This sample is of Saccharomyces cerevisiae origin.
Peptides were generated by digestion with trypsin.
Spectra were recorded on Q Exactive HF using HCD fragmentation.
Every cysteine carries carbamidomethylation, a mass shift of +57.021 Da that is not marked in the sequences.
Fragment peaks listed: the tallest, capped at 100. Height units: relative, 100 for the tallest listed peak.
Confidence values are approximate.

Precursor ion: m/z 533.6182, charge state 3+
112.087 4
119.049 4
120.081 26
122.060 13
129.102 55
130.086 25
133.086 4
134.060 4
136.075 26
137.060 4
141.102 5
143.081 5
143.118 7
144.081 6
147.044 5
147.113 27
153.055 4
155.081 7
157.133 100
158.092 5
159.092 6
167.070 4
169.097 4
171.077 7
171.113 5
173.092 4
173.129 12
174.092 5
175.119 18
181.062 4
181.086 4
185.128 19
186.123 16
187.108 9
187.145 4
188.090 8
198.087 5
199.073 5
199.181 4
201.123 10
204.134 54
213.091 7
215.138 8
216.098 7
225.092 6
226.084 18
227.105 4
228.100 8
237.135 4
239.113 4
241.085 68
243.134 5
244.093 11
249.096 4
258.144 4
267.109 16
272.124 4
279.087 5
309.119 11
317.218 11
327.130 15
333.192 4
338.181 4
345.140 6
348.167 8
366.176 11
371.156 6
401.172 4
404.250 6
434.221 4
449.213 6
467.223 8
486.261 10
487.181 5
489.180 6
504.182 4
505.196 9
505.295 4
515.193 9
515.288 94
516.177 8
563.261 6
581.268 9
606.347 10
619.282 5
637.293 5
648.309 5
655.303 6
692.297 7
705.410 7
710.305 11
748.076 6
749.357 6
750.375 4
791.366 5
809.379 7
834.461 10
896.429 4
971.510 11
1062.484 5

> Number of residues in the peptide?
It contains 15 residues.

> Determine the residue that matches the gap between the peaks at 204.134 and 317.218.
Difference 113.084, in line with leucine or isoleucine (L/I) (residue mass 113.084).

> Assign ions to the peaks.
129.102 = y1-H2O; 130.086 = y1-NH3; 147.113 = y1; 157.133 = a2; 185.128 = b2; 186.123 = y2-H2O; 187.108 = y2-NH3; 204.134 = y2; 258.144 = internal-SIG; 317.218 = y3; 327.130 = internal-ENT-H2O; 338.181 = internal-TVH; 345.140 = internal-ENT; 348.167 = internal-VHE-H2O; 366.176 = internal-VHE; 404.250 = y4; 467.223 = internal-TVHE; 486.261 = y9 2+; 505.295 = y5; 606.347 = y6; 705.410 = y7; 834.461 = y8; 971.510 = y9

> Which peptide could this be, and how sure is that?
ALENTVHEVTTSIGK
Posterior probability: 99%

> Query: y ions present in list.
y1, y2, y3, y4, y5, y6, y7, y8 and y9.

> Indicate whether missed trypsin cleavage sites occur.
None were missed.

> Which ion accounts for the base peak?
The peak at m/z 157.133 is a2: the first 2 residues (AL), charge 1+, minus CO.